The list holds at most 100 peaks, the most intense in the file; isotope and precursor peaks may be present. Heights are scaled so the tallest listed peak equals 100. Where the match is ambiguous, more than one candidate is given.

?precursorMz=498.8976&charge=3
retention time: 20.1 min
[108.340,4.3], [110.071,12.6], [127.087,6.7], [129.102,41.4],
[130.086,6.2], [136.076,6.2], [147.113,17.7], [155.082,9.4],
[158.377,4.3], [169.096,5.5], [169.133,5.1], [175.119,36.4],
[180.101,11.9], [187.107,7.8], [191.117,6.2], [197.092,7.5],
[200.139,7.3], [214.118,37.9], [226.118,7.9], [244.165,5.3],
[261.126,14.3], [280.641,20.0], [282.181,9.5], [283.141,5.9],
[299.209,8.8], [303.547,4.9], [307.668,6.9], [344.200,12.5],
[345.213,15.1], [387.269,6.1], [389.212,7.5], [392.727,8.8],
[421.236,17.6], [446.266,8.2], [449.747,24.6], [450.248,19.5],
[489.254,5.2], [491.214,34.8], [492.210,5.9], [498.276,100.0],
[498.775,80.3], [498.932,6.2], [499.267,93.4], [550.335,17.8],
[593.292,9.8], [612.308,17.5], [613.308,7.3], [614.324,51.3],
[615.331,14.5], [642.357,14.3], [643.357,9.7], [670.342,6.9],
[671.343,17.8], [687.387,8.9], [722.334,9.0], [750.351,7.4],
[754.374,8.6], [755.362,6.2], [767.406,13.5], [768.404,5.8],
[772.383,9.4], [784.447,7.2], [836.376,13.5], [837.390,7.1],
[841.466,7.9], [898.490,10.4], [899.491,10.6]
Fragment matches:
147.11,y1
345.21,y3
446.27,y4
593.29,y5
722.33,y6
836.38,y7
261.13,b2
491.21,b4
129.10,y1-H2O
130.09,y1-NH3
772.38,y7-CH4SO
Peptide: LM(+15.99)ETPANEM(+15.99)TPTK [high, 99%]
Modifications: oxidation on M2 and oxidation on M9 | Theoretical neutral mass: 1493.6742 Da | Error: -2.1 ppm | Explained intensity: 17% | Bond coverage: 8 of 12 | Measured neutral mass: 1493.671 Da | Stretches of unproven order: L1-M2, E3-T4, P5-A6, P11-T12

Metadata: Species sampled: Bos taurus. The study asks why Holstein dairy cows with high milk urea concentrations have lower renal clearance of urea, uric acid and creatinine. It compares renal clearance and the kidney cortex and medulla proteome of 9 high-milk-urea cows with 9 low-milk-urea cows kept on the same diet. Sample conditions: strain: German Holstein; material: kidney cortex and medulla; medium: total mixed ration, 15% crude protein. The protease used was trypsin. MS used: Q Exactive HF.